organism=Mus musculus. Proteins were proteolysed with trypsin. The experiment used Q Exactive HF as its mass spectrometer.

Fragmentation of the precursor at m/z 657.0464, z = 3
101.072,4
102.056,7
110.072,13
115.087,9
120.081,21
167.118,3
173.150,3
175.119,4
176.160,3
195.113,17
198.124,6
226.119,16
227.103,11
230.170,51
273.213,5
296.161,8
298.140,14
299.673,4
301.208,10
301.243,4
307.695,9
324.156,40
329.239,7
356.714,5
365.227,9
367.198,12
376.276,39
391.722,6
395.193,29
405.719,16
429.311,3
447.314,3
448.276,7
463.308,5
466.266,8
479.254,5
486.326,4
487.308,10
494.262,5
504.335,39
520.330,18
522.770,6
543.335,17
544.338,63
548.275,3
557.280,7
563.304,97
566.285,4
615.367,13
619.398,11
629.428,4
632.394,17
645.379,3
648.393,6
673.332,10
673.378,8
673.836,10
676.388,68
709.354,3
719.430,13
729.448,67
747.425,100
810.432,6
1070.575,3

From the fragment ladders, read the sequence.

Precursor (3+) at m/z 657.0464: neutral mass 1968.117 Da.

Reading from the C-terminal end, the y series starts at water plus a proton (19.018):
y1 376.276: +357.258 = K(+229.16)
y2 504.335: +128.059 = Q
y3 632.394: +128.059 = Q
y4 729.448: +97.054 = P
Difference between MH+ and the last y ion: 1239.68 = a stretch of undetermined residues

In the b series, reading runs from the N-terminus and begins at a proton (1.007):
b1 301.208: +300.201 = A with the terminal +229.16
b2 448.276: +147.068 = F
b3 563.304: +115.028 = D
b4 676.388: +113.084 = L/I
b5 747.425: +71.037 = A
b 1070.575: +323.150 = perhaps H + W (order unknown)

b 1070.575 plus y 729.448 differs from the neutral mass plus two protons by 170.11 = perhaps A + V, or G + L/I (order unknown)

Combined: (+229.16)-AFDLA(323.150 Da)(170.11 Da)PQQK(+229.16). These steps give only the mass of each gap. Read L as L or I.

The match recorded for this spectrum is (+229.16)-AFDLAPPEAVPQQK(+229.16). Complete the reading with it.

The gap of 323.150 is PPE, calculated 323.148.
The gap of 170.11 is AV, calculated 170.106.
Calculated mass 1968.109 Da; observed 1968.117 Da.

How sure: 0.99
Annotated peaks: 376.276 y1, 504.335 y2, 632.394 y3, 729.448 y4, 365.227 y4++, 301.208 b1, 448.276 b2, 563.304 b3, 676.388 b4, 747.425 b5, 1070.575 b8, 486.326 y2-H2O, 487.308 y2-NH3, 615.367 y3-NH3, 356.714 y4-NH3++, 273.213 a1, 648.393 a4, 719.430 a5, 167.118 int(PP-CO), 195.113 int(PP), 198.124 int(PQ-CO), 226.119 int(PQ), 227.103 int(PE), 298.140 int(PEA), 324.156 int(PPE), 395.193 int(APPE), 494.262 int(PPEAV), 101.072 immonium Q, 102.056 immonium E, 120.081 immonium F, 230.170 tag ion